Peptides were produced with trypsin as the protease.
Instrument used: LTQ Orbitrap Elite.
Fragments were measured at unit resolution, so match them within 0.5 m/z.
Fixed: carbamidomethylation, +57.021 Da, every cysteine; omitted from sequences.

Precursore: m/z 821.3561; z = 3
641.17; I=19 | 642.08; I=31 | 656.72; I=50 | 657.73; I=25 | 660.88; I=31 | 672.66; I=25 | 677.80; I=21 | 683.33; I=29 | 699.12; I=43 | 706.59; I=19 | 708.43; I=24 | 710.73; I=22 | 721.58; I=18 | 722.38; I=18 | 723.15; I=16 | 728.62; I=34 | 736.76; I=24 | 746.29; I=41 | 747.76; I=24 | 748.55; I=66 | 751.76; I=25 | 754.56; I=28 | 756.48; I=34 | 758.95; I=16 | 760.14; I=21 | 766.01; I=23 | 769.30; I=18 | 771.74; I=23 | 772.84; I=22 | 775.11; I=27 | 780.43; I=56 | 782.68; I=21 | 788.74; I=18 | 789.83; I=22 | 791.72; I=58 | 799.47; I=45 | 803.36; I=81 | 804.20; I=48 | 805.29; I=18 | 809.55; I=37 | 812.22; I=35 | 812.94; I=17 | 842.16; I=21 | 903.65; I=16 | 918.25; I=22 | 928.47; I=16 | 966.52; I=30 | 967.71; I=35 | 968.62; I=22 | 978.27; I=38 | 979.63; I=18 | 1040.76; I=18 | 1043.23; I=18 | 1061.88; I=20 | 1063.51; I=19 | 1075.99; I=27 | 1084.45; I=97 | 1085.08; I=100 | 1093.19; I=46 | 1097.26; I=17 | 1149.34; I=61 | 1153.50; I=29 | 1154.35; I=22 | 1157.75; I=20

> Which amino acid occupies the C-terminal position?
Methionine, M.

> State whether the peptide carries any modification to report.
Yes, the peptide carries oxidation on M21.

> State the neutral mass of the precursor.
2461.046 Da, found by subtracting 1.00728 from the m/z and multiplying the difference by 3.

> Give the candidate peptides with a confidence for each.
NHEEEMRDLQNVSTGDVNVEM[Oxidation] (very high)

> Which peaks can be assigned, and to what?
* 642.08 = b_10++
* 699.12 = b_11++
* 722.38 = y_6+
* 748.55 = b_12++
* 791.72 = b_13++
* 928.47 = b_16++
* 978.27 = b_17++
* 1084.45 = b_19++
* 1149.34 = b_20++

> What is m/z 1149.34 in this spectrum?
m/z 1149.34: b_20++, the first 20 residues (NHEEEMRDLQNVSTGDVNVE), charge 2+.